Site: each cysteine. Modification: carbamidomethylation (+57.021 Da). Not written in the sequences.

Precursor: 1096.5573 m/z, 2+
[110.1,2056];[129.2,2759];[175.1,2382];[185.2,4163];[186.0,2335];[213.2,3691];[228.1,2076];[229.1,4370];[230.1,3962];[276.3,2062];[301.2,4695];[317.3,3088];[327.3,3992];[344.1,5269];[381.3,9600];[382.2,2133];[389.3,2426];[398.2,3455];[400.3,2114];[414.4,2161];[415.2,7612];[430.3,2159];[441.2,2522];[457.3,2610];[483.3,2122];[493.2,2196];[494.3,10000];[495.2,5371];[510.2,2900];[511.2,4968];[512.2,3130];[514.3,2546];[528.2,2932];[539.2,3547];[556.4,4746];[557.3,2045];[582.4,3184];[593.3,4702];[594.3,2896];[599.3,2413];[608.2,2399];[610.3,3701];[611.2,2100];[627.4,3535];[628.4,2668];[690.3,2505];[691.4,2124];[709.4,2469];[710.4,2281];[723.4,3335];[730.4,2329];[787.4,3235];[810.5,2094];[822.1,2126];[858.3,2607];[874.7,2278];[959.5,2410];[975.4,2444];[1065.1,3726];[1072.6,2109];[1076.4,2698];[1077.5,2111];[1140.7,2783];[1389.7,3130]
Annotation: y3 381.3, y4 494.3, y5 593.3, y6 730.4, y7 787.4, y9 975.4, y10 1076.4, b2 213.2, b3 327.3, b4 441.2, b5 556.4, b6 627.4, y1-H2O 129.2, y2-H2O 276.3, b6-NH3 610.3, b7-NH3 723.4, a2 185.2, a5 528.2, a6 599.3, b5-NH3 or y10++ 539.2, Imm-H 110.1, y3 M+1 382.2, b5 M+1 557.3, y10 M+1 1077.5
Rank 1: VLNNDAITFQTTSGHVISM[Oxidation]K
Posterior probability: 99%
Mods: oxidation on M19; Precursor mass error: +2.6 ppm; Explained intensity: 42%; Backbone bonds with an ion: 12 of 19; Protein's organism: Salmonella phage; Order not fixed by the main ion series: V1-L2, I7-Q10, T12-S13, S18-K20

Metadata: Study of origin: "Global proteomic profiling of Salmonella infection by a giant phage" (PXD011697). The biological material was derived from Salmonella phage SPN3US. Proteins were proteolysed with trypsin. Data were collected on Orbitrap Fusion Lumos. Fragment masses are of low resolution, good to about 0.5 m/z.